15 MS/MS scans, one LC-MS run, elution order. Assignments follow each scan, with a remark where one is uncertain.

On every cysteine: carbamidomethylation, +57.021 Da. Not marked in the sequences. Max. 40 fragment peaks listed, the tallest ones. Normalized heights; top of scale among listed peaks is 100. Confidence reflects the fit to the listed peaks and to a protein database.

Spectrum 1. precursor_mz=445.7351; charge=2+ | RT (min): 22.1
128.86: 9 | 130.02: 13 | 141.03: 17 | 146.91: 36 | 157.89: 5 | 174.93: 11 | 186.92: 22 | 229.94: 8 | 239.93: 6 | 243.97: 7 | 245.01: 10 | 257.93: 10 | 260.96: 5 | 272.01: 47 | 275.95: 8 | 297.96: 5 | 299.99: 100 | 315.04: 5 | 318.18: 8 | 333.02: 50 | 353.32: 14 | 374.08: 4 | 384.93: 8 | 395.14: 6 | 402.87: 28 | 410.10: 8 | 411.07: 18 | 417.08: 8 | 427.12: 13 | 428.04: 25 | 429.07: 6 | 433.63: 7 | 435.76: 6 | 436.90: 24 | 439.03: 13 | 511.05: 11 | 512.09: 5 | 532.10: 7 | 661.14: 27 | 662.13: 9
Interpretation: QTESQAVK
Confidence: 85%
Other possibilities: something unlisted (confidence 15%)
Matched peaks: 128.86 = y1-H2O | 130.02 = y1-NH3 | 146.91 = y1 | 229.94 = b2 | 299.99 = y3-NH3 | 428.04 = b4-H2O or y4-NH3 | 436.90 = precursor-H2O(2+) | 532.10 = y5 | 661.14 = y6 | 662.13 = y6 M+1

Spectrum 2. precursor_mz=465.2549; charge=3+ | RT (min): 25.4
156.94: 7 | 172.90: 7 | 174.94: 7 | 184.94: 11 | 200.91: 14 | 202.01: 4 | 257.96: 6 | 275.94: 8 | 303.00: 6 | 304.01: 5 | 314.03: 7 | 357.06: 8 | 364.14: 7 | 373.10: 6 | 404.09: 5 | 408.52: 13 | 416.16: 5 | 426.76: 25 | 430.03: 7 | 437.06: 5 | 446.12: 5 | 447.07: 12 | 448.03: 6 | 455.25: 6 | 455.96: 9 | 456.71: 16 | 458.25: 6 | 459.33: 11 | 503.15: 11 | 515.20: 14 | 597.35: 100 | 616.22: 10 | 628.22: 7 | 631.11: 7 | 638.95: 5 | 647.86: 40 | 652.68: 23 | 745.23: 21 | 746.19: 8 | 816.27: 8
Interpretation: VTGNGLPPKPEER
Confidence: 99%
Matched peaks: 174.94 = y1 | 200.91 = b2 | 257.96 = b3 | 416.16 = y3-NH3 | 426.76 = y7(2+) | 459.33 = precursor-H2O(3+) | 597.35 = y11(2+) | 647.86 = y12(2+)

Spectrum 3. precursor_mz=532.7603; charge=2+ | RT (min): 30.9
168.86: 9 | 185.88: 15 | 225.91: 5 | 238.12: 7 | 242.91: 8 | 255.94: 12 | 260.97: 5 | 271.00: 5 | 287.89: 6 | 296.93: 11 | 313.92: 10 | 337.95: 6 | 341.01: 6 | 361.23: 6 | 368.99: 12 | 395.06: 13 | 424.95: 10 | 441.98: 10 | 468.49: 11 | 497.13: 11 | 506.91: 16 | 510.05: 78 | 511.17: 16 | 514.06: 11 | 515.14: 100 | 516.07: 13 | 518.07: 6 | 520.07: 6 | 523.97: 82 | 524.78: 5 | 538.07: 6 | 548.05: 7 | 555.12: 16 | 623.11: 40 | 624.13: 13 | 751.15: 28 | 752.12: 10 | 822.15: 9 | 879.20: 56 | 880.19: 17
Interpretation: no reliable match

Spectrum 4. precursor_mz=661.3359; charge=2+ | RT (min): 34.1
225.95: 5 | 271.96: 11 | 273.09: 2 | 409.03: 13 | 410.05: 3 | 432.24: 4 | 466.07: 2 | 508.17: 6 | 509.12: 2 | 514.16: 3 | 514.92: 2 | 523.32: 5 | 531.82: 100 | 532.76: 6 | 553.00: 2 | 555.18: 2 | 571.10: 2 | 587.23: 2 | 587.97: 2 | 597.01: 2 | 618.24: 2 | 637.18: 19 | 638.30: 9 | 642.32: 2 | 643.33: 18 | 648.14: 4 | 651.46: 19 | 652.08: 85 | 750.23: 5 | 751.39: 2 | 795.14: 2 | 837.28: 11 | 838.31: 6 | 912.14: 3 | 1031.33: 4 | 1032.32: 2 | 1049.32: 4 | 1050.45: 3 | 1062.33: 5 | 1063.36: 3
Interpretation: unassigned

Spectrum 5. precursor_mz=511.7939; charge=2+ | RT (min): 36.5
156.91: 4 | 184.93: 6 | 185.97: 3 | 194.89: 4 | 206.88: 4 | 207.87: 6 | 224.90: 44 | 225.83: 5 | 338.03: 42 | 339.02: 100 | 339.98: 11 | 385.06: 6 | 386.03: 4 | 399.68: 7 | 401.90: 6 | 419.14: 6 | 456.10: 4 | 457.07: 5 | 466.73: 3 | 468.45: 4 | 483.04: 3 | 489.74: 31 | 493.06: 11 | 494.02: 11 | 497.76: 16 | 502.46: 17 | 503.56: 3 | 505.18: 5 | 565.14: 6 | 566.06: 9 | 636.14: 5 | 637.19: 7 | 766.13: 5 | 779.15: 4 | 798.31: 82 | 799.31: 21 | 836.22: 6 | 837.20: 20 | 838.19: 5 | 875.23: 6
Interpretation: unidentified

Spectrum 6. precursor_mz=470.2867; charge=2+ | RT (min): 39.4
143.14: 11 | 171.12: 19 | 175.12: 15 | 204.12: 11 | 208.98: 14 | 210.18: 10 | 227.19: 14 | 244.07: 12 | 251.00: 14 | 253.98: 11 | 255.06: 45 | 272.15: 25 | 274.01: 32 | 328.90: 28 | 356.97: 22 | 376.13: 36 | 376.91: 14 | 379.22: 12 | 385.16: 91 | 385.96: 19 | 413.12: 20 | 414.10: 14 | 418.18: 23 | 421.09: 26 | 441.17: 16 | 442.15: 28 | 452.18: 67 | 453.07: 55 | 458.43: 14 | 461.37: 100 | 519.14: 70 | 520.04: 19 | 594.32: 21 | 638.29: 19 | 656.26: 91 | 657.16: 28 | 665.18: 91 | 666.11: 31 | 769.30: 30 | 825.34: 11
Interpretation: none found

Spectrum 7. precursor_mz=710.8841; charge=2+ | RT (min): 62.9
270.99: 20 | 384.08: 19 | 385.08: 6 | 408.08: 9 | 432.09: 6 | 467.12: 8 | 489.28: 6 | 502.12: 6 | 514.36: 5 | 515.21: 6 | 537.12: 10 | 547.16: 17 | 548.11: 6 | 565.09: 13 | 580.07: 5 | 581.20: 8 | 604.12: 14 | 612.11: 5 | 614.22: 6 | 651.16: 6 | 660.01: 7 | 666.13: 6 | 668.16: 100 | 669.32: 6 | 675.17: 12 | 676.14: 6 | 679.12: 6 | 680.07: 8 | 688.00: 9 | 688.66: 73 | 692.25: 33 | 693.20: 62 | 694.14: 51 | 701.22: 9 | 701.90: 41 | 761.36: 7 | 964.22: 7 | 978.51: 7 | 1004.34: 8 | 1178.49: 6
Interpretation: IKFNDGSKGEGLR
Confidence: 55%
Other possibilities: something unlisted (confidence 45%)
Matched peaks: 270.99 = y2-NH3 | 514.36 = y5-NH3 | 675.17 = b6 | 676.14 = b6 M+1 | 701.90 = precursor-H2O(2+)

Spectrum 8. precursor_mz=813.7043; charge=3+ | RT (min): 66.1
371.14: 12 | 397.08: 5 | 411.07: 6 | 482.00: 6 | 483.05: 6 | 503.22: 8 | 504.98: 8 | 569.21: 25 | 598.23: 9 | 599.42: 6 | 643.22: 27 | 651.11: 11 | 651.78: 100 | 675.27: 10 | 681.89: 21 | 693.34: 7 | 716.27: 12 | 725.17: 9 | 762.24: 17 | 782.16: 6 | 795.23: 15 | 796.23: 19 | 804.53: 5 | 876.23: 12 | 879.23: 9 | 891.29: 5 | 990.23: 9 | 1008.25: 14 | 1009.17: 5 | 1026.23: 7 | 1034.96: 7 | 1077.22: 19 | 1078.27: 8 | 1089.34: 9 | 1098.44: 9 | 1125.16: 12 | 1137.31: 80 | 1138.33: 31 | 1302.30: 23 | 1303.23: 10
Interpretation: not identified

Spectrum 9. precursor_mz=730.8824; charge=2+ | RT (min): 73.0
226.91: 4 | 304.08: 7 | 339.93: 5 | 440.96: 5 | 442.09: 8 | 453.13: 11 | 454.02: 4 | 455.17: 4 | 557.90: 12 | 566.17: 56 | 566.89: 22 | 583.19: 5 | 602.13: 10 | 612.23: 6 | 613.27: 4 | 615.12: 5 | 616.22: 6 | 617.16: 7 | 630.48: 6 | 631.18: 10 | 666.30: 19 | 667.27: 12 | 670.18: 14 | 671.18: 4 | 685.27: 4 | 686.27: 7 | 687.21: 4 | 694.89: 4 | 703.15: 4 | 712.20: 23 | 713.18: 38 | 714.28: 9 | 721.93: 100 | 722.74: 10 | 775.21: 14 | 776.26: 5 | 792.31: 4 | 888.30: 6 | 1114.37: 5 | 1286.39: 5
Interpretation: none found

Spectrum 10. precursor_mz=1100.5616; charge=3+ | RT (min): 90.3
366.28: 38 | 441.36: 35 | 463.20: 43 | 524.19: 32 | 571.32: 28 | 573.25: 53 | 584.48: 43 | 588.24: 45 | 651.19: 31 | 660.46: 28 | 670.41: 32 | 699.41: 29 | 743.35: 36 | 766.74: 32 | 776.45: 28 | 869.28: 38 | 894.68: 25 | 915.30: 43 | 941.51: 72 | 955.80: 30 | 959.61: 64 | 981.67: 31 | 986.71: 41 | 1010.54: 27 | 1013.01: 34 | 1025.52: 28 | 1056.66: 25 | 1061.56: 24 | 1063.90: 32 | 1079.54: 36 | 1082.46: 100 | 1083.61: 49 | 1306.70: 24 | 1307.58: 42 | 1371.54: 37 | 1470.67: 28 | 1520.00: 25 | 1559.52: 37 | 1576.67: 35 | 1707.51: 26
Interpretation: unidentified

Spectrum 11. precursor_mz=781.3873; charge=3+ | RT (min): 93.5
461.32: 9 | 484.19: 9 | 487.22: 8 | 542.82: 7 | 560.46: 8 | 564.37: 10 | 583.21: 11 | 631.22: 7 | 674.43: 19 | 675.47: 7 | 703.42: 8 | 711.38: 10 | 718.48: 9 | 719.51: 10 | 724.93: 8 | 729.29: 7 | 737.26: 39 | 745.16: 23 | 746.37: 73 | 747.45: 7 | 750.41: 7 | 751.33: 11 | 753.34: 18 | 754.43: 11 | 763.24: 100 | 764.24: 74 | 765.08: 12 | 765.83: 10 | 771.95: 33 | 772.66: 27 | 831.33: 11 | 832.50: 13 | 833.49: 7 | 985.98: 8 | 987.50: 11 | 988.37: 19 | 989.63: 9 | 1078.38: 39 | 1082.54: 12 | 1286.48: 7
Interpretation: no peptide assigned

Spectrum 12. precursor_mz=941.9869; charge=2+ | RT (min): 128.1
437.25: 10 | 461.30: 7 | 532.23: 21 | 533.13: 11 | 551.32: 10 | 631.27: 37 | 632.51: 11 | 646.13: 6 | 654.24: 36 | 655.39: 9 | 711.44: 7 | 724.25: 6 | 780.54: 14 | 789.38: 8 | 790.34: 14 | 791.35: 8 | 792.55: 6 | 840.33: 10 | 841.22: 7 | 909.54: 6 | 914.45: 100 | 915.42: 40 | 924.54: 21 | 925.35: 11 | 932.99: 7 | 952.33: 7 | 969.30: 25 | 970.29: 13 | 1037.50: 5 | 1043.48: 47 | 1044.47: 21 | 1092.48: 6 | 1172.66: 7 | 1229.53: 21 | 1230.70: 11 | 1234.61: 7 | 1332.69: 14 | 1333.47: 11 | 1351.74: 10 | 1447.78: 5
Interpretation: no confident match

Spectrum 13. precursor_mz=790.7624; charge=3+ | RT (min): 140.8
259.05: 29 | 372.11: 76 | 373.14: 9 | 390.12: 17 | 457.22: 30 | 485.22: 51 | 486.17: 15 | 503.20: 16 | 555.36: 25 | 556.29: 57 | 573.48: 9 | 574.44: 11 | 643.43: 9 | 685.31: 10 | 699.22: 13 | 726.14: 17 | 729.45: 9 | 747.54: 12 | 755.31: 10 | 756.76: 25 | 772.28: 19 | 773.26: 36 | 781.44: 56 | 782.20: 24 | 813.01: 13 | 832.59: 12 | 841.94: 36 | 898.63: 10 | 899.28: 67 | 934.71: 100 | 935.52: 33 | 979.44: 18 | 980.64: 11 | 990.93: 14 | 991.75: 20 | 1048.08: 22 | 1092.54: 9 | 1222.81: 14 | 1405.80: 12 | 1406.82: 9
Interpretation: unknown

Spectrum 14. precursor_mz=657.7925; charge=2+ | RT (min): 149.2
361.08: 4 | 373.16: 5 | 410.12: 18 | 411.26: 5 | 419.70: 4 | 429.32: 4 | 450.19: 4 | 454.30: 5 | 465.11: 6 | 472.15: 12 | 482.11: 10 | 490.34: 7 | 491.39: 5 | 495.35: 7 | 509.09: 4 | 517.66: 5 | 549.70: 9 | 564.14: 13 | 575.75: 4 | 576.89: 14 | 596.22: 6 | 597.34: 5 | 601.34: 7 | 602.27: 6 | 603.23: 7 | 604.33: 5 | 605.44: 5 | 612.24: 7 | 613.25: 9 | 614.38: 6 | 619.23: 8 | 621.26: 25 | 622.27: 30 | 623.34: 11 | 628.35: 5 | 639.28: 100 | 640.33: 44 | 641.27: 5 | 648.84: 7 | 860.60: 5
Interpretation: none found

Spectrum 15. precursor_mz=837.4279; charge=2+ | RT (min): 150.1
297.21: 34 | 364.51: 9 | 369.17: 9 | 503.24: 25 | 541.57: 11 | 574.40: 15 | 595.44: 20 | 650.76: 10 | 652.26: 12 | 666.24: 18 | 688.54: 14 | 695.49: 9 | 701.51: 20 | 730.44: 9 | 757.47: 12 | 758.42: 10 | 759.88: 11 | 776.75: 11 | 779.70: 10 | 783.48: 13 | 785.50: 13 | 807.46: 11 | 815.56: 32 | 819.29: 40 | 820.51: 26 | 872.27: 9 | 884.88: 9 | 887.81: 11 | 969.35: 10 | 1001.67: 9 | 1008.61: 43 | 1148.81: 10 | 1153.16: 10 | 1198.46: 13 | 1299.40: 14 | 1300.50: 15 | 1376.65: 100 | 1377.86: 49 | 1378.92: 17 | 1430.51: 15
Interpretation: no reliable match

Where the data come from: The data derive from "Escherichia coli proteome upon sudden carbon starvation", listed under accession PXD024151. Species sampled: Escherichia coli. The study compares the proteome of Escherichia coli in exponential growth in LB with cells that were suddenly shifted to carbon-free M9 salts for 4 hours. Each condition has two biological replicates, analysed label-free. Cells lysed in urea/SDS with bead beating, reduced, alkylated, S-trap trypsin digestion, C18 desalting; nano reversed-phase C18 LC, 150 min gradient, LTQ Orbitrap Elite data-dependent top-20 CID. The digesting enzyme was trypsin. Mass spectrometer: LTQ Orbitrap Elite. Fragmentation method: CID. Fragment m/z values are accurate only to about 0.5.